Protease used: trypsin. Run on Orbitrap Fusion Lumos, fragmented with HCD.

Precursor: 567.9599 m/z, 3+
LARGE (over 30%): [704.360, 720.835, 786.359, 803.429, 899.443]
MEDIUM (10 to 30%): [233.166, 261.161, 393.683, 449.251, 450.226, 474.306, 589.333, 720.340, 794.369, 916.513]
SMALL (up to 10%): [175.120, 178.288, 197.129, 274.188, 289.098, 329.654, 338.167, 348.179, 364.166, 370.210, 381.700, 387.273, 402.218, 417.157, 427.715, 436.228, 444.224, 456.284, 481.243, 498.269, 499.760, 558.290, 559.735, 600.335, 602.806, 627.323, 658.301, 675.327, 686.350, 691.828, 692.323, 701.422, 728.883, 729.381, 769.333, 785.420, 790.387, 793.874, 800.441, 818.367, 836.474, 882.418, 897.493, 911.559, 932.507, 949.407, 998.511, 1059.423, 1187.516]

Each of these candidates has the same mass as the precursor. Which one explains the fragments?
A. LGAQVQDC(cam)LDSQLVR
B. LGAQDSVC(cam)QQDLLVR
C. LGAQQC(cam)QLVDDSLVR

Answer: C

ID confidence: 0.99
Ion assignments: 175.120 y1+, 274.188 y2+, 289.098 internal QC(cam), 370.210 b4+, 387.273 y3+, 402.218 y7++, 417.157 internal QQC(cam), 474.306 y4+, 481.243 b5-NH3+, 498.269 b5+, 589.333 y5+, 602.806 y10++, 658.301 b6+, 686.350 y6-H2O+, 704.360 y6+, 769.333 b7-NH3+, 785.420 y7-H2O+, 786.359 b7+, 803.429 y7+, 882.418 b8-NH3+, 899.443 b8+, 916.513 y8+, 998.511 b9+